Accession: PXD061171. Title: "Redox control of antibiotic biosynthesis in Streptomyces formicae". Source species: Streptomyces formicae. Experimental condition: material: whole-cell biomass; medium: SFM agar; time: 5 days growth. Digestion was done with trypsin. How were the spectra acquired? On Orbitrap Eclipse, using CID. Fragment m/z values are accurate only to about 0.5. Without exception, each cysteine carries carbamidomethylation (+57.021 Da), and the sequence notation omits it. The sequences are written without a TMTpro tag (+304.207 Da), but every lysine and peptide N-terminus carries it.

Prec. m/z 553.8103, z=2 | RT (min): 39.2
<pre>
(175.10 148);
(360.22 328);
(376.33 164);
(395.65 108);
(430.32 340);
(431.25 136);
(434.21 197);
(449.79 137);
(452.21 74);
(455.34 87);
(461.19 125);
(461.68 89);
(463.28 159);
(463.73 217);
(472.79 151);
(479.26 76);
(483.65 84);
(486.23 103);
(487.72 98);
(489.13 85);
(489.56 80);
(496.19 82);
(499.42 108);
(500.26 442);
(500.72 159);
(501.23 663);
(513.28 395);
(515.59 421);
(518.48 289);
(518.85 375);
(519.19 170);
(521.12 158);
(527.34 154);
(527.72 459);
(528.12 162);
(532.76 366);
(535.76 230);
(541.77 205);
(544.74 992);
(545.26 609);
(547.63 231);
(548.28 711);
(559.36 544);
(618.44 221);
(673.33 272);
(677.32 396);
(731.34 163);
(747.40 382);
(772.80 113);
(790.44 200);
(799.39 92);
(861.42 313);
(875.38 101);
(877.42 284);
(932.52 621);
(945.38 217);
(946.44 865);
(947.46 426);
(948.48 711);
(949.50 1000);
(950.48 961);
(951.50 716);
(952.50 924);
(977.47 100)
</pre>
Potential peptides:
* AGDEIAAR | 0.99
PTMs: only the fixed ones; Formula: C40[13C]7H80N12[15N]2O16; Theoretical neutral mass: 1105.6052 Da; Backbone bonds with an ion: 6 of 7; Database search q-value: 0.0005
Peak assignments: {"y1": 175.10, "b1": 376.33, "y4": 430.32, "y4 13C": 431.25, "parent-H2O++": 544.74, "b3": 548.28, "y5": 559.36, "b4": 677.32, "y7": 731.34, "b5": 790.44, "b6": 861.42, "b7": 932.52}